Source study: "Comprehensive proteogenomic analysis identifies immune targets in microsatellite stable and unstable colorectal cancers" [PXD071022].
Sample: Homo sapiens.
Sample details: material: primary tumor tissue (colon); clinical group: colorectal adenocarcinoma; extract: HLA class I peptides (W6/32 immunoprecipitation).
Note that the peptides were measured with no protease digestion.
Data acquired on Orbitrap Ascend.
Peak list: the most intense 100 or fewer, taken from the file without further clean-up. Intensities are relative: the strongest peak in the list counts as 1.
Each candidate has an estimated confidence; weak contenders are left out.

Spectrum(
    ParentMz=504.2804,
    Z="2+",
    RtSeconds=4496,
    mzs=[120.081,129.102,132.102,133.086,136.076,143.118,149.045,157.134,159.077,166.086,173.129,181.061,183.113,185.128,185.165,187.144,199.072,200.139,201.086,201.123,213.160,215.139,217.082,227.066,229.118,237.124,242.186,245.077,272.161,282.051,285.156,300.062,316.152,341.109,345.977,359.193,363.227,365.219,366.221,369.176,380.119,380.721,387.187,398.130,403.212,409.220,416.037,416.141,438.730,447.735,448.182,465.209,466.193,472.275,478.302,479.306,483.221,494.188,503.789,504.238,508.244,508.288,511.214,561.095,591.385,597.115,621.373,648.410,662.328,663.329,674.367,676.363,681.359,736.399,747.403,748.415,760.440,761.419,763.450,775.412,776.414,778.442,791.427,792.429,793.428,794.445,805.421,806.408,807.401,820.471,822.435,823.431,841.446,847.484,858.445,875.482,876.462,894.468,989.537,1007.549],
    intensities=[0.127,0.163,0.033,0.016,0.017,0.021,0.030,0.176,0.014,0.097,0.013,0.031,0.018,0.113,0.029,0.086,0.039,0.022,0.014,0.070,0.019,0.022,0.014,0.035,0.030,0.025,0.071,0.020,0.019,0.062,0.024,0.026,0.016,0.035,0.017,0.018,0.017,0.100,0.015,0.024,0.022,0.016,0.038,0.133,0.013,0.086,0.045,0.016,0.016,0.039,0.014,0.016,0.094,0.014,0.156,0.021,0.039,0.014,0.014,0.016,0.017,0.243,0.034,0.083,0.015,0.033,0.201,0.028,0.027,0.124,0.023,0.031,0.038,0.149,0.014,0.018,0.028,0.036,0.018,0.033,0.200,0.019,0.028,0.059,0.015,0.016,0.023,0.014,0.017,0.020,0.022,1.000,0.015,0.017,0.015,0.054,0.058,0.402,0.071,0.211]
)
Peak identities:
y1: 166.086
y3: 409.220
y4: 508.288
y5: 621.373
y6: 736.399
y7: 823.431
y8: 894.468
y8++: 447.735
b2: 185.128
b3: 272.161
b4: 387.187
y7-H2O: 805.421
y7-NH3: 806.408
y7-H2O++: 403.212
y8-H2O: 876.462
y8-H2O++: 438.730
b4-H2O: 369.176
a2: 157.134
a4: 359.193
parent: 1007.549
int(AS): 159.077
int(IV-CO): 185.165
int(DI-CO): 201.123
int(IV): 213.160
int(DI): 229.118
int(SDI): 316.152
imm(F): 120.081
Putative peptide: IASDIVSRF [99%]
Molecular formula: C45H74N12O14
Theoretical neutral mass: 1006.5447 Da
Mass error: +1.5 ppm
Backbone bonds with an ion: 7 of 8
From protein: Dedicator of cytokinesis protein 7 (DOCK7, Q96N67)
Residues: 1052-1060
Protein's organism: Homo sapiens
Measured neutral mass: 1006.546 Da
Probable co-eluting peptide: EDNGIIKAF, 2+, precursor 503.76. Ions: y2 237.124, b2 245.077, y3 365.219, b4 416.141, y4 478.302, y5 591.385, y6 648.410, b8 841.446